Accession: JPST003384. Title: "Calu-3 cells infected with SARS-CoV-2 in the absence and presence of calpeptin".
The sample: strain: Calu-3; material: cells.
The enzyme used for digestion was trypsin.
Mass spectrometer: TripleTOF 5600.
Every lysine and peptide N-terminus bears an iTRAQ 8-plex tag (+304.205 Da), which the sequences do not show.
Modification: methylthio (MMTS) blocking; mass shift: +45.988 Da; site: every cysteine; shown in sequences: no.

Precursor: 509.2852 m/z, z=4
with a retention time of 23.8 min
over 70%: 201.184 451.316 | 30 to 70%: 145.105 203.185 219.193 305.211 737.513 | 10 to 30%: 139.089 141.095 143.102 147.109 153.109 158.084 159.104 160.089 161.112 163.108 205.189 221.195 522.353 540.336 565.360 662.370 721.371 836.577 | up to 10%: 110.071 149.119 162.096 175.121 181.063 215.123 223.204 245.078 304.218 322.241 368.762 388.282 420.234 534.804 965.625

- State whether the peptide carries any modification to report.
  No, nothing to report.

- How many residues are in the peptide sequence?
  A total of 10 residues.

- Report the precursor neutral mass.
  Neutral mass: 2033.112 Da; formula: (m/z − 1.00728) × 4.

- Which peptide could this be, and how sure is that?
    KSEDEEDAAK (confidence 0.99)

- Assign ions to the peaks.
  451.316 y1, 737.513 b1, 305.211 tag ion, 522.353 y2, 721.371 b7(2+), 534.804 b4(2+)

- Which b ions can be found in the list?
  b1, b4 and b7.

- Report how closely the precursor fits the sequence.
  By calculation the m/z is 509.2834, which means an error of +3.5 ppm.

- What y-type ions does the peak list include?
  y1 and y2.